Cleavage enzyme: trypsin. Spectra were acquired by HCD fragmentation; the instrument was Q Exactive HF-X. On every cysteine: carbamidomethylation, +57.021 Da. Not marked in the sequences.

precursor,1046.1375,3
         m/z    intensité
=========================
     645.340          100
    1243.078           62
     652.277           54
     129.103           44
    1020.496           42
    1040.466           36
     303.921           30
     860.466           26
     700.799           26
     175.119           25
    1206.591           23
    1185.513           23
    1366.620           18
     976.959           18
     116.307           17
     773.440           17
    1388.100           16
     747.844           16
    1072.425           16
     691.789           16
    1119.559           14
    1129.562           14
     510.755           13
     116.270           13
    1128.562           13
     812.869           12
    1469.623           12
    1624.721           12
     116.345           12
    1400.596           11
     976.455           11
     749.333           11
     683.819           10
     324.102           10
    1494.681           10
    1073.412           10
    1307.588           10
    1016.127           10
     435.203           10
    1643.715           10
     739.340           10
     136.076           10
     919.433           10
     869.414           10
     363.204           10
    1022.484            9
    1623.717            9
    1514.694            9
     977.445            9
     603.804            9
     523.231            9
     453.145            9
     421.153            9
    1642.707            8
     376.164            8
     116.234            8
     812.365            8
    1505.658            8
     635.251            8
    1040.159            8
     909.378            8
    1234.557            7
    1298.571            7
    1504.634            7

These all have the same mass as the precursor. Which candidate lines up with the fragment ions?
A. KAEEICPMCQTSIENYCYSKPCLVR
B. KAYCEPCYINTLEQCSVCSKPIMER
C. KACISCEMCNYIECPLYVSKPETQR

Answer: B
Matched b and y fragment ions: 2 for A, 30 for B and 2 for C.

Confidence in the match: almost certain
Matched peaks: 645.340: y5, 1243.078: y20++, 652.277: b5, 1020.496: y8, 1040.466: parent-NH3+++, 860.466: y7, 700.799: b11++, 175.119: y1, 1206.591: y10, 1185.513: b9, 1366.620: y11, 976.959: y16++ iso1, 773.440: y6, 747.844: y12++, 1072.425: b8, 691.789: b11-H2O++, 1119.559: y9, 510.755: y8++, 812.869: b13-H2O++, 1624.721: b13-H2O, 1400.596: b11, 976.455: y16++, 749.333: b6, 683.819: y11++, 324.102: internal-YC, 1494.681: y12, 1307.588: y21++, 435.203: y3, 1643.715: b13 iso1, 739.340: y12-NH3++, 136.076: Y immonium, 919.433: y15++, 363.204: b3, 1623.717: y13, 603.804: y10++, 523.231: b4, 453.145: internal-YCE, 421.153: internal-PCY, 1642.707: b13, 376.164: internal-CSK, 812.365: y13++, 635.251: b5-NH3, 1234.557: y20-NH3++, 1298.571: y21-H2O++, 1504.634: y24++